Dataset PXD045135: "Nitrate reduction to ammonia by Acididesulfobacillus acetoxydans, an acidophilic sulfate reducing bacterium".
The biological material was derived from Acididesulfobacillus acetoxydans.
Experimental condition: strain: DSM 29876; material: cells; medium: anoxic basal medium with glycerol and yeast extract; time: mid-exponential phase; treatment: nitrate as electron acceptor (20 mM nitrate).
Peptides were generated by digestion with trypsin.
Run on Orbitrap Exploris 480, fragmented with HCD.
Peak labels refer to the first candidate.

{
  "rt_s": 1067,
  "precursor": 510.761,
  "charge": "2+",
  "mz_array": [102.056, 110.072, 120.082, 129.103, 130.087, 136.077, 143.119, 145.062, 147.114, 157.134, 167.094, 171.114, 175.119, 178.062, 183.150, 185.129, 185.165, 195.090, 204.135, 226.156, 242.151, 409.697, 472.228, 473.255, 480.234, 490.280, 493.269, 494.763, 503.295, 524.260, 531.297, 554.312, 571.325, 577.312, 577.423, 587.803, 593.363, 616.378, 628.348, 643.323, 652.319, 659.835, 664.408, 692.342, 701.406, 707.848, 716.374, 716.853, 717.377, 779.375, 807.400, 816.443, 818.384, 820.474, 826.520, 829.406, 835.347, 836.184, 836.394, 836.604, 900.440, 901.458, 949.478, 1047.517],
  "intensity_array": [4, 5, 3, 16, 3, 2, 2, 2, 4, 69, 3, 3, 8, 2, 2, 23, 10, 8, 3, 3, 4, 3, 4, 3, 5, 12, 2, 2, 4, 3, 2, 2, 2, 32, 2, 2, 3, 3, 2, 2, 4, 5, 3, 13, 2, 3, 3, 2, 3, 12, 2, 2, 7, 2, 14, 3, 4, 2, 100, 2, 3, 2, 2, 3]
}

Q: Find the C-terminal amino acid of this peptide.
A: It is arginine (R).

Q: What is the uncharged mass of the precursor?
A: 1019.507 Da, the result of (m/z minus 1.00728) times 2.

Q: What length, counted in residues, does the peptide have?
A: It contains 10 residues.

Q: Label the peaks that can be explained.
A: 175.119: y1; 490.280: y4; 577.312: y5; 692.342: y6; 779.375: y7; 836.394: y8; 949.478: y9; 185.129: b2; 242.151: b3; 473.255: y4-NH3; 818.384: y8-H2O; 409.697: y8-H2O^2+; 157.134: a2; 143.119: int LG-CO; 145.062: int GS; 171.114: int LG; 120.082: imm. F

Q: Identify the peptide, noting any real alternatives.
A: ALGSDSPFAR, probability 99%